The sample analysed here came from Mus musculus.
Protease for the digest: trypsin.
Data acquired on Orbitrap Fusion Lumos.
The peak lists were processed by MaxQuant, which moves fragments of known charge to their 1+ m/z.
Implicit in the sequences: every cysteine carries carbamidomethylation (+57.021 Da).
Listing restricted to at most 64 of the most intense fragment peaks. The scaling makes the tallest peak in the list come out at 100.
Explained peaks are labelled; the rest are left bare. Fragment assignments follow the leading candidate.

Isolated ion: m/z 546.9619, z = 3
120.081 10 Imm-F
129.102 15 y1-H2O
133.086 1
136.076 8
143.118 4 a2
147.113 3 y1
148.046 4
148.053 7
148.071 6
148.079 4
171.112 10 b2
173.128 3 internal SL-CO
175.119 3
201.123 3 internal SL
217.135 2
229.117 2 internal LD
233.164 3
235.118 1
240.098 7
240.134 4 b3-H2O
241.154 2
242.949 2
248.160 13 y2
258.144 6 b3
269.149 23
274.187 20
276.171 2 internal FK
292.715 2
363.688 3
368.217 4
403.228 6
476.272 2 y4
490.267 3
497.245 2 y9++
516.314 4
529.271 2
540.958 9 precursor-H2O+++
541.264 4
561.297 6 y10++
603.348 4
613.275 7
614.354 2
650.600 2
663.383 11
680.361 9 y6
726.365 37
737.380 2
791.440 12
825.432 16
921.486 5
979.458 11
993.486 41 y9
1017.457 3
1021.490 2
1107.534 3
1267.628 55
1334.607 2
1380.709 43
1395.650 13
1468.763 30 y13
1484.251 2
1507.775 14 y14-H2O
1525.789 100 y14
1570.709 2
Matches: {"LGSLFKPTDGFLDTK": "99%"}
Modifications: none | Chemical formula: C76H119N17O23 | Monoisotopic mass: 1637.8665 Da | Error: -1.6 ppm | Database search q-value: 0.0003 | Protein match: Vitamin K-dependent protein S (Pros1, Q08761) | Position in protein: 410-424 | Species: Mus musculus | Observed mass: 1637.864 Da